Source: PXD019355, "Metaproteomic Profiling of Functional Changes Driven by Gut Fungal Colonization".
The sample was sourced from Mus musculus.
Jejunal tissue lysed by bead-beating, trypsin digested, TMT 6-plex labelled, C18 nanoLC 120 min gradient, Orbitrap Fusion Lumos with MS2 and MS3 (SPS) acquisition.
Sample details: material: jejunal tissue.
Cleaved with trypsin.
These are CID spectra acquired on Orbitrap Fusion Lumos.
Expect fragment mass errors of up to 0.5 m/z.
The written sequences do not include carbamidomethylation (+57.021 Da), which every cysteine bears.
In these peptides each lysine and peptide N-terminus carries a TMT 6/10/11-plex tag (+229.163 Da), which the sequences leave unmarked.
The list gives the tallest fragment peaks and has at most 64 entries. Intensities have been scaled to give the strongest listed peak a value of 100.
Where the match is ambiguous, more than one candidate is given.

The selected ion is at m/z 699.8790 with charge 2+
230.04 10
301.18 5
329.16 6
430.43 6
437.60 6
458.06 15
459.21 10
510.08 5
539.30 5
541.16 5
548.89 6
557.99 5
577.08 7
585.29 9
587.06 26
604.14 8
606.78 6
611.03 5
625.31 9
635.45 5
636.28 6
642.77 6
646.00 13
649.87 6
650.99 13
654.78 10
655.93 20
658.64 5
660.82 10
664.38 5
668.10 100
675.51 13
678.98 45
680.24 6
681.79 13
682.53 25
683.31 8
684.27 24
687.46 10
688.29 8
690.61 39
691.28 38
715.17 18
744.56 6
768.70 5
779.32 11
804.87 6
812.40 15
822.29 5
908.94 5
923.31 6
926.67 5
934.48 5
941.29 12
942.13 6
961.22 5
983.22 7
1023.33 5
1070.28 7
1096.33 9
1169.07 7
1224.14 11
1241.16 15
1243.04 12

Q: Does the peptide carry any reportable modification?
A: No, none to report.

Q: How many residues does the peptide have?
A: Peptide length = 10 residues.

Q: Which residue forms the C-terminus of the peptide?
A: R, arginine.

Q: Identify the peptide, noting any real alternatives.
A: VEEQPGNLQR [0.99]

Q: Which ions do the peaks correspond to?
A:
301.18,a1
329.16,b1
458.06,b2
587.06,b3 or y5
684.27,y6
690.61,precursor-H2O^2
715.17,b4
812.40,y7 or b5
923.31,y8-H2O
941.29,y8
942.13,y8+i
983.22,b7
1070.28,y9
1096.33,b8

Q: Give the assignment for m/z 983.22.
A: The identity of the m/z 983.22 peak is b7: the first 7 residues (VEEQPGN), charge 1+.

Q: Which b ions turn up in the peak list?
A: b1, b2, b4, b7 and b8.